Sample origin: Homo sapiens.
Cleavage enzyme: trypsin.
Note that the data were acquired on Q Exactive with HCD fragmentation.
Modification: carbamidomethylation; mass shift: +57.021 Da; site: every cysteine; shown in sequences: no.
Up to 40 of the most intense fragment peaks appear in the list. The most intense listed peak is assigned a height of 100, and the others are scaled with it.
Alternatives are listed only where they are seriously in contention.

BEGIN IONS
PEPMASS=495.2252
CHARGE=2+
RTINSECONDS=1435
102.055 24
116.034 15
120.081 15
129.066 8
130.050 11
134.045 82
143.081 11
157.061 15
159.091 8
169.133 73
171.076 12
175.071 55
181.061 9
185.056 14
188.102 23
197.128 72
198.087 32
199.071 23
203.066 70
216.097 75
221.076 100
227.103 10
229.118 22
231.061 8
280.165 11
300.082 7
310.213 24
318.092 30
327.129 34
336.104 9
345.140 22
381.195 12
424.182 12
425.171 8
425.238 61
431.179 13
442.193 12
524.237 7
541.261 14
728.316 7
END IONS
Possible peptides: {"NTEPVLDSD": "confident"}
Modified residues: none; Elemental formula: C40H64N10O19; Explained intensity: 80%; Cleavages seen: 7 of 8; Peptide ends: one end was not made by the enzyme
Peaks accounted for:
| m/z | ion |
|---|---|
| 134.045 | y1 |
| 221.076 | y2 |
| 336.104 | y3 |
| 216.097 | b2 |
| 345.140 | b3 |
| 442.193 | b4 |
| 541.261 | b5 |
| 116.034 | y1-H2O |
| 203.066 | y2-H2O |
| 318.092 | y3-H2O |
| 431.179 | y4-H2O |
| 198.087 | b2-H2O |
| 199.071 | b2-NH3 |
| 327.129 | b3-H2O |
| 424.182 | b4-H2O |
| 524.237 | b5-NH3 |
| 188.102 | a2 |
| 169.133 | internal PV-CO |
| 197.128 | internal PV |
| 227.103 | internal EP |
| 229.118 | internal LD |
| 310.213 | internal PVL |
| 425.238 | internal PVLD |
| 102.055 | E immonium |